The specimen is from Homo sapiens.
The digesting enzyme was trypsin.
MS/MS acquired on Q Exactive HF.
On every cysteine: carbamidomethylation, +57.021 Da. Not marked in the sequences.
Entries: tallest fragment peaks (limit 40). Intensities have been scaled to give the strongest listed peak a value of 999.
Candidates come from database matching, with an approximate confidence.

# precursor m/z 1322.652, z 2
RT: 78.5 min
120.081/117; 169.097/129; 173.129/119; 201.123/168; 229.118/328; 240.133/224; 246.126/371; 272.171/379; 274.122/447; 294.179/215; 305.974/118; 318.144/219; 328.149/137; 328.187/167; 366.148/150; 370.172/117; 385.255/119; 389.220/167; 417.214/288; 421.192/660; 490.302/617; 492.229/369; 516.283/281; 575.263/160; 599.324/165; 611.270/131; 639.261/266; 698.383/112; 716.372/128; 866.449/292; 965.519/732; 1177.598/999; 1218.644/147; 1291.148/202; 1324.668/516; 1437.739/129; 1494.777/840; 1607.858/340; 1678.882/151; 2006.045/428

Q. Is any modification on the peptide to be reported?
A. Yes, it carries oxidation on M5.

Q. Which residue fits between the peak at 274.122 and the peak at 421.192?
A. The distance between the peaks is 147.070, which fits the residue mass of phenylalanine (F), 147.068.

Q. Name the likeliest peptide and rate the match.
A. CLFAM[+15.9949]PETAIGLFPDVGGGYFLPR
Certainty: 0.99
Other candidates: none

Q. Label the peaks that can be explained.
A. y11 (1177.598); y14 (1494.777); y9 (965.519); b3 (421.192); y12 (1324.668); b2 (274.122); y19 (2006.045); y2 (272.171); a2 (246.126); b4 (492.229); y15 (1607.858); y8 (866.449); b5 (639.261); b5-CH4SO (575.263); y16 (1678.882); int(FAM[+15.9949]) (366.148); int(PET) (328.149); a5 (611.270); y13 (1437.739); y3 (385.255); immonium F (120.081)